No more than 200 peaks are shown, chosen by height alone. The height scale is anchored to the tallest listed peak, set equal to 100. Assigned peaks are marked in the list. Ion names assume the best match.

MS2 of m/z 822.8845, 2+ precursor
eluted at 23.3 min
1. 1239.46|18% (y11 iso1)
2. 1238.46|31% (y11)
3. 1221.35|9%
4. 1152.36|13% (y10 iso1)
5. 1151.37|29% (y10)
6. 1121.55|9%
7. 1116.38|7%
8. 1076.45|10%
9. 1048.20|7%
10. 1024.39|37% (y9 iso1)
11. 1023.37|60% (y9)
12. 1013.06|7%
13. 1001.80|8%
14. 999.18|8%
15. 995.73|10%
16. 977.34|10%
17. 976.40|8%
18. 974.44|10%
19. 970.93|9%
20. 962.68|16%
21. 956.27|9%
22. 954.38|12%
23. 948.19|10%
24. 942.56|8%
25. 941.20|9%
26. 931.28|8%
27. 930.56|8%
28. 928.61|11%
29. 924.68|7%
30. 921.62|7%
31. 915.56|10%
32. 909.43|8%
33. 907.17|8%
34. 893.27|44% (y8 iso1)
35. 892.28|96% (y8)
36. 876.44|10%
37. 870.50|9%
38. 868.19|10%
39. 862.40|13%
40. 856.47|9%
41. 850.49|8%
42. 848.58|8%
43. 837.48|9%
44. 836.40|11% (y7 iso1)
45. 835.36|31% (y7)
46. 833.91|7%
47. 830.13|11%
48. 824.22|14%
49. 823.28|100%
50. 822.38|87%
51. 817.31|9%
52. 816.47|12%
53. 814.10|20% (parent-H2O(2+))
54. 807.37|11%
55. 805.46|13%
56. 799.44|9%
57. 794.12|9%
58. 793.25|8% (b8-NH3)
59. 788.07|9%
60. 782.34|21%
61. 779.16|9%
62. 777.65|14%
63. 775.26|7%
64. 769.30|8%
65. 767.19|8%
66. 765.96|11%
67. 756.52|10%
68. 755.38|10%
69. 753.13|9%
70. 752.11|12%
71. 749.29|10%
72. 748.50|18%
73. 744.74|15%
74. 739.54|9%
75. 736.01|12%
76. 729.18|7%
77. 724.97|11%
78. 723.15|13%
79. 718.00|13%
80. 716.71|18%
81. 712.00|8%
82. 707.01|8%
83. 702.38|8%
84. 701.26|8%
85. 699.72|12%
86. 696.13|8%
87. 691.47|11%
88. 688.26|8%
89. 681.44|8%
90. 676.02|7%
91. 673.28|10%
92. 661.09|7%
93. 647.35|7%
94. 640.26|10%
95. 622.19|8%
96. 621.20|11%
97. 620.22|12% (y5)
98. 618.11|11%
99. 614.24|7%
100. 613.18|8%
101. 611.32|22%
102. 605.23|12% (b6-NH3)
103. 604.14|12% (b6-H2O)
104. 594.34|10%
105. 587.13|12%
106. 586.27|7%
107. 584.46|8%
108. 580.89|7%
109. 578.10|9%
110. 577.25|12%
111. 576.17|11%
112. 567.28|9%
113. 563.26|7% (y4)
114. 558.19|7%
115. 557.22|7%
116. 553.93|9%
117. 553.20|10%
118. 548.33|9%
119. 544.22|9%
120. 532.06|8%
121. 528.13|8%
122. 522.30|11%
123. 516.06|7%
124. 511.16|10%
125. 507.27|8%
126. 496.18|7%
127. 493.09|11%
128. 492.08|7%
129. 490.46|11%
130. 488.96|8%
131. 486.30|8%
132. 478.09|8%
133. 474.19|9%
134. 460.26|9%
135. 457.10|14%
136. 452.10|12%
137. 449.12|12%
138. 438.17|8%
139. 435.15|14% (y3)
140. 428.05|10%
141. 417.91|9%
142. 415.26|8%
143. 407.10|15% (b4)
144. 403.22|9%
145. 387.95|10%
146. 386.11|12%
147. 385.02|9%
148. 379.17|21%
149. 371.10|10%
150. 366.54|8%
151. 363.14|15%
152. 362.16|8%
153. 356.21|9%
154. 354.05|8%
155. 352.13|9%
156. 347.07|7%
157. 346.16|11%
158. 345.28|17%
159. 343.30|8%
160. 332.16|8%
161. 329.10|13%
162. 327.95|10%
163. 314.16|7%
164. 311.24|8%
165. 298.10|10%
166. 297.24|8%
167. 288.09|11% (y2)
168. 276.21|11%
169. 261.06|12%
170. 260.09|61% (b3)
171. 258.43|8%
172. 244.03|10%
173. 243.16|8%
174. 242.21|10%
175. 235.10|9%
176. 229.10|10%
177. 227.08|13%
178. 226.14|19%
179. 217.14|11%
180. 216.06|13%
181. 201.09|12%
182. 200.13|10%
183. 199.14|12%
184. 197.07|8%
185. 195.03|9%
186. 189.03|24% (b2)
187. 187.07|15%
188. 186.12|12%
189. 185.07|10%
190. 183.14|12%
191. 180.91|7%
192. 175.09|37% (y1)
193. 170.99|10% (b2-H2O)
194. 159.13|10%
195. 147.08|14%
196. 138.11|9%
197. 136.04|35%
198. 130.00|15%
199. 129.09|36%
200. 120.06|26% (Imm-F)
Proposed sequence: MGAFSQMGSQGQFIR - 99%
Elemental formula: C70H109N21O21S2; Mass error: -0.2 ppm; Protein match: Transcription factor Dp (Dp, Q24318); Residues: 69-83; Neutral mass: 1643.754 Da; Order not fixed by the main ion series: M1-G2, S9-Q10

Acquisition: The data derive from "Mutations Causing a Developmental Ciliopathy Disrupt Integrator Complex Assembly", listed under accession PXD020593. The study's record names Drosophila melanogaster and Homo sapiens. Conditions of this sample: strain: S2. The enzyme used for digestion was trypsin. Acquisition was done on Orbitrap Fusion. Low-resolution MS/MS; allow 0.5 m/z on fragment masses.